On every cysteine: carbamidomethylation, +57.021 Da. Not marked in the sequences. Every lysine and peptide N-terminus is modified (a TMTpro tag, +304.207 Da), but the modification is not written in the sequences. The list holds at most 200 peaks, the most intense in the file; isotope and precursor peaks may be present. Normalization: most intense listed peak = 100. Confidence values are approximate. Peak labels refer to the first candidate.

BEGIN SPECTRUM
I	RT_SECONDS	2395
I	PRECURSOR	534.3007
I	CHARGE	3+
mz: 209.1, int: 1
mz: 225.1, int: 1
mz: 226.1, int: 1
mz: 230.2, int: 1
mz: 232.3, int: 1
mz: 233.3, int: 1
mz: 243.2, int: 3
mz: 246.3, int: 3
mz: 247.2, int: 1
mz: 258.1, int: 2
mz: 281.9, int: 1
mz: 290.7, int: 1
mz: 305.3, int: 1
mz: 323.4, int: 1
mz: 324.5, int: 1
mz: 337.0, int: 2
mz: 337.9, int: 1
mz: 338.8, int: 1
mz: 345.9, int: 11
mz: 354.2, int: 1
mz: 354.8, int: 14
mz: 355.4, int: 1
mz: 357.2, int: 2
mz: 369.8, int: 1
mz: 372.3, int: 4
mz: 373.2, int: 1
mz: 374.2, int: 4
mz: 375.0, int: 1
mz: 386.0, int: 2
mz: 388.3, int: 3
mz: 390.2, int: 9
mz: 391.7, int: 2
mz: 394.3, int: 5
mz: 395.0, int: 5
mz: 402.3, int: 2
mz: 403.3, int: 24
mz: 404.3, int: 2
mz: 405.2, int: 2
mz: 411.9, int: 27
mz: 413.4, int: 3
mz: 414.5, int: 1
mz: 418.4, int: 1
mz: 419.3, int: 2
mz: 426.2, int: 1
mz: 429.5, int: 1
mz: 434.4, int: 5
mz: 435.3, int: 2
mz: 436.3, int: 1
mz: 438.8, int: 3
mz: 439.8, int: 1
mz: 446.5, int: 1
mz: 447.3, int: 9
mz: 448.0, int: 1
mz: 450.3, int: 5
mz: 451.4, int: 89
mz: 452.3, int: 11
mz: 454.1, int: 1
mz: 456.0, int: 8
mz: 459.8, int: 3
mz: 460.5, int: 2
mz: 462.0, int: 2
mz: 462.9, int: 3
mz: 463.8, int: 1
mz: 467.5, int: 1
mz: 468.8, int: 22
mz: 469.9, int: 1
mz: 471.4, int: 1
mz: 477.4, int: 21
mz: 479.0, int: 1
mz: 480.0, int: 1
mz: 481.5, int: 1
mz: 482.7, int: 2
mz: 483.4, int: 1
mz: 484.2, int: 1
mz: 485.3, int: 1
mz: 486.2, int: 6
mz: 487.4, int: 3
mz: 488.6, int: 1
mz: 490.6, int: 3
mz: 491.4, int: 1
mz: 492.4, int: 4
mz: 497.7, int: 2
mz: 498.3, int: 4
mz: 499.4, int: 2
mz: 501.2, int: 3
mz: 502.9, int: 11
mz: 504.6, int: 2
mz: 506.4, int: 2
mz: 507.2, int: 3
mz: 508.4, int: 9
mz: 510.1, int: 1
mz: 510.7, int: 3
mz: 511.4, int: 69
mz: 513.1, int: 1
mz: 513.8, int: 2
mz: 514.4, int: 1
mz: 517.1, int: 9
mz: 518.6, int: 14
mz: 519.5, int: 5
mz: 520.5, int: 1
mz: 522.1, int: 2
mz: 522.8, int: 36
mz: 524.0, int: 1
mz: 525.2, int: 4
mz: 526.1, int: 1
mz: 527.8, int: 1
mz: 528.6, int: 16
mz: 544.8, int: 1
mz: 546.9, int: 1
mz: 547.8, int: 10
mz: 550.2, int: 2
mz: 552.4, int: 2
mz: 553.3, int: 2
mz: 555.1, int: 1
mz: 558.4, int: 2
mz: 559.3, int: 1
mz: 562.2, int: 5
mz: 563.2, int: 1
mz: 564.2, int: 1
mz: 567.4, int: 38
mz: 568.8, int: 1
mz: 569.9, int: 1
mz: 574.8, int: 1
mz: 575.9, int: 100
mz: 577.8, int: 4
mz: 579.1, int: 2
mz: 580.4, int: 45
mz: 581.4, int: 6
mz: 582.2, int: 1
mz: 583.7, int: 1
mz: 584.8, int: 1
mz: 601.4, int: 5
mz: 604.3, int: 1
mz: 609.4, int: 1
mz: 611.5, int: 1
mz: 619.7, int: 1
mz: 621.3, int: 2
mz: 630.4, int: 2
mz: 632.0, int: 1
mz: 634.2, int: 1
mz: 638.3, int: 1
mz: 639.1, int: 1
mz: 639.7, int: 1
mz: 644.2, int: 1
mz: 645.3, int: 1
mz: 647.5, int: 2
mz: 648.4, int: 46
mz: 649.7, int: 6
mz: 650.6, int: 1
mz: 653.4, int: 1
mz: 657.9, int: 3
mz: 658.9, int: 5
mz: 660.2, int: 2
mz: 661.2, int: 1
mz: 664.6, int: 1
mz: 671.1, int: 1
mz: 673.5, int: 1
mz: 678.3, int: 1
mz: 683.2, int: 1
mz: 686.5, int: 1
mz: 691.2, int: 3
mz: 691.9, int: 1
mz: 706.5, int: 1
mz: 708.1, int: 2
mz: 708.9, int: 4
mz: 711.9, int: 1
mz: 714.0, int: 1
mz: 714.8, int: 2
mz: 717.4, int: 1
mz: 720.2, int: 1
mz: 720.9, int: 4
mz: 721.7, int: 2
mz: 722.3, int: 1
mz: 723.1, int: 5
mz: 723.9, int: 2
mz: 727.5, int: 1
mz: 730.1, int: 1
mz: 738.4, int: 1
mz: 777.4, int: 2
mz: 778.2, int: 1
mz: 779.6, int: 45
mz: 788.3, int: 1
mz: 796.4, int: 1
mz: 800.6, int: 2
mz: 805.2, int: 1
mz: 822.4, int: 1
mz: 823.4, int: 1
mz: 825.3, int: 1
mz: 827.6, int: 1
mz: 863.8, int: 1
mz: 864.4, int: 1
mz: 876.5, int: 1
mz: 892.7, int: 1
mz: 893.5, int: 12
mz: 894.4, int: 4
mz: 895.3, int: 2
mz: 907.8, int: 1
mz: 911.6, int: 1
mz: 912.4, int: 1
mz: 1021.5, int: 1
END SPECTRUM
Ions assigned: -
Interpretation: no reliable match

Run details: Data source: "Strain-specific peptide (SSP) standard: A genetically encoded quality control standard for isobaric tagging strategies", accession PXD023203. Source species: Mus musculus. Sample details: material: liver; mixed channels: liver from 8 mouse strains (129S1/SvImJ, A/J, C57BL/6J, CAST/EiJ, NOD/ShiLtJ, NZO/HlLtJ, PWK/PhJ, WSB/EiJ). Digestion of the proteins employed trypsin. Mass spectrometer Orbitrap Eclipse, fragmentation CID. MS2 resolution: low (0.5 m/z tolerance).